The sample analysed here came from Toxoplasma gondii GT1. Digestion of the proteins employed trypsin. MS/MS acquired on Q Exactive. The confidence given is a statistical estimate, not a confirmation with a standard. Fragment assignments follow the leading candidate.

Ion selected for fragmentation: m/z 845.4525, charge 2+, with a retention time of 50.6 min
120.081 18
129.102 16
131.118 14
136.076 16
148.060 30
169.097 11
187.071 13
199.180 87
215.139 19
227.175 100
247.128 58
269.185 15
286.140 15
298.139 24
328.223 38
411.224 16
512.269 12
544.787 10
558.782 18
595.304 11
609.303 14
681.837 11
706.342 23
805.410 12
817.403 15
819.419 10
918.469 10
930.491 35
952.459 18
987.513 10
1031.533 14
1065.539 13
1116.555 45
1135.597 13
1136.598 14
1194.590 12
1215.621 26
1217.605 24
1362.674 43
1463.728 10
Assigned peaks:
immonium Y	136.076
y1	148.060
int PA	169.097
int GE	187.071
a2	199.180
int LT	215.139
b2	227.175
y2	247.128
int GEV	286.140
int PAE	298.139
b3	328.223
int PAEI	411.224
y12++	681.837
y8	952.459
y9	1065.539
y10	1194.590
y12	1362.674
y13	1463.728
Peptide: ILTPAEIKDYLGEVE
Estimated probability: 99%
Error: +1.9 ppm
Explained intensity: 59%
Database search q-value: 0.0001
Protein match: Proteasome subunit alpha type-2 (TGGT1_287210, A0A125YFE8)
Position in protein: 222-236
Measured neutral mass: 1688.890 Da
Stretches of unproven order: P4-A5, K8-E13